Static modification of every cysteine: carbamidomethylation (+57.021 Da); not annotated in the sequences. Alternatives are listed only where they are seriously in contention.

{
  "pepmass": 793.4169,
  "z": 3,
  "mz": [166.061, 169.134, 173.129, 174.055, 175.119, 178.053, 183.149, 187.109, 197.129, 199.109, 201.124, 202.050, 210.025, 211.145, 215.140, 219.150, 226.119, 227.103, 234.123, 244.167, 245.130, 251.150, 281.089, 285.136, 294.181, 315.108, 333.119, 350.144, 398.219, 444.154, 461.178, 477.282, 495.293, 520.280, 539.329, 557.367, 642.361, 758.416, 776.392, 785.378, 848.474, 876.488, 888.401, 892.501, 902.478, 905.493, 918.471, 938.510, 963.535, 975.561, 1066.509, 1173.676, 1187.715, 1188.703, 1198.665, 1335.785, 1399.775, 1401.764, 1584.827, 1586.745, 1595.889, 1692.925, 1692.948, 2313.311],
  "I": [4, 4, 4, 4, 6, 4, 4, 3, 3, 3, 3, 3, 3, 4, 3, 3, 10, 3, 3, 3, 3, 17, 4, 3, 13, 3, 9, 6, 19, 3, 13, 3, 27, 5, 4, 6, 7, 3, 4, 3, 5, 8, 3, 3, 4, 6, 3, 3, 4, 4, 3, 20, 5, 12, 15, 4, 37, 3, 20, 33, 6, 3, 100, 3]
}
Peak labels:
244.167,y2 +PK
495.293,y5 +PPG
642.361,y6 +F
892.501,y8 +HL
963.535,y9 +A
1173.676,y11 +PI
1399.775,y13 +PE
1595.889,y15 +PV
1692.948,y16 +P
333.119,b2 +W[+31.9898]N
461.178,b3 +Q
315.108,b2-H2O
444.154,b3-NH3
169.134,internal PV-CO
183.149,internal PI-CO
197.129,internal PV
199.109,internal PE-CO
211.145,internal PI
226.119,internal QP
227.103,internal PE
245.130,internal FP
251.150,internal HL
294.181,internal PPV
398.219,internal HLF
520.280,internal PPVPE
Peptide matches:
1. W[+31.9898]NQPQPPVPEPIAHLFPPGPK (high)
Monoisotopic mass: 2377.2219 Da
Error: +2.9 ppm
Bonds covered: 11 of 20
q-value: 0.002
From protein: Endoplasmic reticulum transmembrane helix translocase (SPF1, P39986)
Protein positions: 867-887

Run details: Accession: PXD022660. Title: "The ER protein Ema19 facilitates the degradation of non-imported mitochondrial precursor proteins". The study covers Chlamydomonas reinhardtii and Saccharomyces cerevisiae. Experimental condition: material: cell lysate; medium: full medium with 2% glucose; extract: GFP-Trap co-immunoprecipitation, on-bead tryptic digest. Peptides were generated by digestion with trypsin. Tandem mass spectra were obtained on Q Exactive HF. The software merged each recognised isotope cluster into one peak at charge 1.